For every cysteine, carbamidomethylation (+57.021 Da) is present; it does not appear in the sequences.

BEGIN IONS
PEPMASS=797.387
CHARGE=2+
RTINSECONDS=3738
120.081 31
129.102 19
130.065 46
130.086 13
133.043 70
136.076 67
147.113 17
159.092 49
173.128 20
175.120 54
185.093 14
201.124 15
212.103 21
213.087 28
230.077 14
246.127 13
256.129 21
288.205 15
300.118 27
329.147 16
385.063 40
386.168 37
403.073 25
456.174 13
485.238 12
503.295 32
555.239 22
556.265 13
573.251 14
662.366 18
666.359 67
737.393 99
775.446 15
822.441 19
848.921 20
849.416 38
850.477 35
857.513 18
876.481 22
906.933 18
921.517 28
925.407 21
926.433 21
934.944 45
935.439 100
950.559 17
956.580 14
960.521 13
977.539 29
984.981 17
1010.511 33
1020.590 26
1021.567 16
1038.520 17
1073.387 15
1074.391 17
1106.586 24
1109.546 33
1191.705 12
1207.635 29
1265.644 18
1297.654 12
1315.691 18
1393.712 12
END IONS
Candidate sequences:
1. (fo)-SNVGVALTFNCVER (90%)
Molecular formula: C67H108N20O23S
Intensity explained: 18%
Bond coverage: 6 of 13
Protein's organism: Homo sapiens
Order not shown by the fragments: S1-N2, L7-E13
Matched peaks:
m/z 133.04: imm C(cam)
m/z 175.12: y1
m/z 386.17: b4
m/z 1109.55: y9
m/z 120.08: imm F
m/z 1265.64: y11
m/z 1038.52: y8
m/z 329.15: b3
m/z 230.08: b2
m/z 556.27: b6
m/z 485.24: b5

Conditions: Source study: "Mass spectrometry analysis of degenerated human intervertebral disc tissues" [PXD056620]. Sample origin: Homo sapiens. Sample details: material: intervertebral disc; clinical group: degenerative disc disease. Proteolysis: trypsin. Tandem mass spectra were obtained on Q Exactive HF by means of HCD fragmentation.